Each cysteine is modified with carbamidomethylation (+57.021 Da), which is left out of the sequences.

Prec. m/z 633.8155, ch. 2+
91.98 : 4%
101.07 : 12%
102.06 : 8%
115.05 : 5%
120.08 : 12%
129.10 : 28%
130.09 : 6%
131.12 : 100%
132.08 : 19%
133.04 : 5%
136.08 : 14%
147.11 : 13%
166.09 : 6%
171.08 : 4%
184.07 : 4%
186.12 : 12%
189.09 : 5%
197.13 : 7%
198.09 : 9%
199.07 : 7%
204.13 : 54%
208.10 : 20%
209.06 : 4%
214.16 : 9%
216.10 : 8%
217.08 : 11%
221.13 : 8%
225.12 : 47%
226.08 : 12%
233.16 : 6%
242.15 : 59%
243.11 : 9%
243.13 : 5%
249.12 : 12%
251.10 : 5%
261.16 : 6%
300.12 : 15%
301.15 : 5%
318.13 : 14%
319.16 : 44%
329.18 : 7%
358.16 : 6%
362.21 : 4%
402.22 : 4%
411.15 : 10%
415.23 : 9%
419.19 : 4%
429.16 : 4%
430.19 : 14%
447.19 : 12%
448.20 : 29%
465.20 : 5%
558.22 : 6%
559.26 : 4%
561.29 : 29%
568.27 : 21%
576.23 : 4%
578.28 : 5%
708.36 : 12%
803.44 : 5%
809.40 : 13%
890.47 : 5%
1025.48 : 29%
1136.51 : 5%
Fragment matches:
242.15	b2
204.13	y2
225.12	b2-NH3
319.16	y3
1025.48	y9
448.20	y4
561.29	y5
129.10	y1-H2O
568.27	y10-H2O(2+)
300.12	internal SET-H2O
430.19	y4-H2O
318.13	internal SET
809.40	y7
147.11	y1
120.08	Imm-F
186.12	y2-H2O
708.36	y6
101.07	Imm-Q
249.12	internal TF
217.08	internal SE
198.09	internal QS-H2O
214.16	a2
102.06	Imm-E
221.13	internal TF-CO
216.10	internal QS
199.07	internal SE-H2O
329.18	b3
233.16	internal FL-CO
358.16	internal LED
261.16	internal FL
130.09	y1-NH3
189.09	internal SE-CO
465.20	internal SETF
301.15	y3-H2O
243.13	internal LE
1136.51	y10-NH3
362.21	internal TFL
Leading candidate: IQSETFLEDGK
Confidence: likely
Not ruled out: IQSETFIEDGK, long shot
Mass alone cannot separate the I and L versions.
Observed mass: 1265.616 Da

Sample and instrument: Sample conditions: organism: Vibrio anguillarum. The proteins underwent trypsin digestion. The instrument was Q Exactive, and the fragmentation method was HCD.